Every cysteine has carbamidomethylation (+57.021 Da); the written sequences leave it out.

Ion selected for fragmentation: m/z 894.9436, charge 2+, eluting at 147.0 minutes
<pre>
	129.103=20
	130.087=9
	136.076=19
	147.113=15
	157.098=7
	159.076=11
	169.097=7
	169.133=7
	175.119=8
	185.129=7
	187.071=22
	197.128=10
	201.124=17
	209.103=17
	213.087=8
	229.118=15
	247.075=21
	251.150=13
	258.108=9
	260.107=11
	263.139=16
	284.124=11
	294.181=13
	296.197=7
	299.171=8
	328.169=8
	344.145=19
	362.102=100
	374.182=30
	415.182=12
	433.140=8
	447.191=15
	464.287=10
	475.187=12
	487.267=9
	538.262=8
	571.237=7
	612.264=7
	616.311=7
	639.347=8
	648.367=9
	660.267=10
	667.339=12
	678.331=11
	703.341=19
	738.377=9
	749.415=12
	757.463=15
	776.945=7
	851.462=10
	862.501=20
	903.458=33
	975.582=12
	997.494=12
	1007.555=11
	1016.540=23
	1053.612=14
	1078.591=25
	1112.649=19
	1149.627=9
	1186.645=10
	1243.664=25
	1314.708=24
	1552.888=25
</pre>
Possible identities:
  MDDLAGGLISLSELHAF - confident, 99%
Modifications: none | Calculated mass: 1787.8764 Da | Precursor error: -2.1 ppm | Explained intensity: 40% | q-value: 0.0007 | Peptide ends: one end was not made by the enzyme | Stretches of unproven order: M1-D2, S10-L11, H15-F17
Peak labels:
b2 247.075
internal LAGG 299.171
internal DDL 344.145
b3 362.102
y3 374.182
internal DDLA 415.182
a4 447.191
b4 475.187
y4 487.267
y5 616.311
b7 660.267
y6 703.341
y8 903.458
y9 1016.540
y11 1186.645
y12 1243.664
y13 1314.708

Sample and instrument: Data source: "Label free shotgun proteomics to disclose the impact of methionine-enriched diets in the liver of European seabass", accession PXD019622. Source organism: Dicentrarchus labrax. Experimental condition: material: liver; time: 85 days of feeding. The sample was digested using trypsin. Run on Q Exactive.